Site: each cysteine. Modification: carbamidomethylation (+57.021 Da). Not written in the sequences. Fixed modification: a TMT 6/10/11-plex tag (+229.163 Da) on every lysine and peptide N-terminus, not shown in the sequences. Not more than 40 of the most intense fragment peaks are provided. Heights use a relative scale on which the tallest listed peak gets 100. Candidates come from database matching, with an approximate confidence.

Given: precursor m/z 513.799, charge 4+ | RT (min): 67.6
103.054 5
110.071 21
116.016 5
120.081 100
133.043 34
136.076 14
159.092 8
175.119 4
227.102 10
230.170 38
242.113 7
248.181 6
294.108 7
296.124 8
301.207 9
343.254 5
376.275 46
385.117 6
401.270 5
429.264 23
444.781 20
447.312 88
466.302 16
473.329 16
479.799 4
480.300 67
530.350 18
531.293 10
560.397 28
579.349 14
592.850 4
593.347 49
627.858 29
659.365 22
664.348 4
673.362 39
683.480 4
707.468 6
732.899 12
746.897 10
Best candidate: SVDKAPECFLAK
Confidence: secure
Other contenders: none in contention
Mods: only the fixed ones
Chemical formula: C84[13C]12H157N18[15N]3O25S
Share of listed intensity explained: 66%
Cleavages seen: 8 of 11
Neutral mass: 2051.167 Da
Stretches of unproven order: S1-D3, P6-E7
Fragment assignments:
* 376.275 = y1
* 447.312 = y2
* 560.397 = y3
* 707.468 = y4
* 531.293 = b3
* 444.781 = b4++
* 480.300 = b5++
* 593.347 = b7++
* 673.362 = b8++
* 746.897 = b9++
* 227.102 = internal PE
* 120.081 = imm(F)
* 133.043 = imm(C(cam))
* 230.170 = cleaved tag

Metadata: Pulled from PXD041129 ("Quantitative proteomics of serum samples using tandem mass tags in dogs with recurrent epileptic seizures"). In terms of species, the sample is from Canis lupus. Conditions of this sample: material: serum. The sample was digested using trypsin. MS instrument: Q Exactive.